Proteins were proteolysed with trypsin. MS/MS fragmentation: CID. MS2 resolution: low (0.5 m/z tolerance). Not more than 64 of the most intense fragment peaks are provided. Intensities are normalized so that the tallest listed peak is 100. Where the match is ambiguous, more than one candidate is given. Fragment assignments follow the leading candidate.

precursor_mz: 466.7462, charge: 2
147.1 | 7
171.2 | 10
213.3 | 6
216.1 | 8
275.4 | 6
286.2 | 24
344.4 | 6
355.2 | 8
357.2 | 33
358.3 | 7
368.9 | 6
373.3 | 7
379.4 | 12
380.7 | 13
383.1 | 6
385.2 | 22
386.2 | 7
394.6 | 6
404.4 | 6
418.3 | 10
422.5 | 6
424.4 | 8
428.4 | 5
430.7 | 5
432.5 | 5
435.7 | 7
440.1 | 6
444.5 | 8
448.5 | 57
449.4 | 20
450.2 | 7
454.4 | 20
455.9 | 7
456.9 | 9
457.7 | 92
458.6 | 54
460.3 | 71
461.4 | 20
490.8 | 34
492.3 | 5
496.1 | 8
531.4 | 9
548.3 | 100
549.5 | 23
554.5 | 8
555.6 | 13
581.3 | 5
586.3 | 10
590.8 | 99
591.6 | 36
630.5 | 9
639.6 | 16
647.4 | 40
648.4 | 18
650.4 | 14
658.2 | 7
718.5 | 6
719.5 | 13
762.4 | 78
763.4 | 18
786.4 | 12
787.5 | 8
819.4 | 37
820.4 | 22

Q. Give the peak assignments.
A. {"147.1": "y1", "548.3": "y4", "647.4": "y5", "762.4": "y6", "819.4": "y7", "171.2": "b2", "286.2": "b3", "385.2": "b4", "658.2": "b6", "786.4": "b7", "457.7": "p-H2O^2", "386.2": "b4 M+1", "549.5": "y4 M+1", "648.4": "y5 M+1", "763.4": "y6 M+1", "787.5": "b7 M+1", "820.4": "y7 M+1"}

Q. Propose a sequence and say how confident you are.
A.
1) LGDVSWQK (0.99)

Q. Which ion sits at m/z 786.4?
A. The ion observed at m/z 786.4 is b7. It represents the first 7 residues (LGDVSWQ), charge 1+.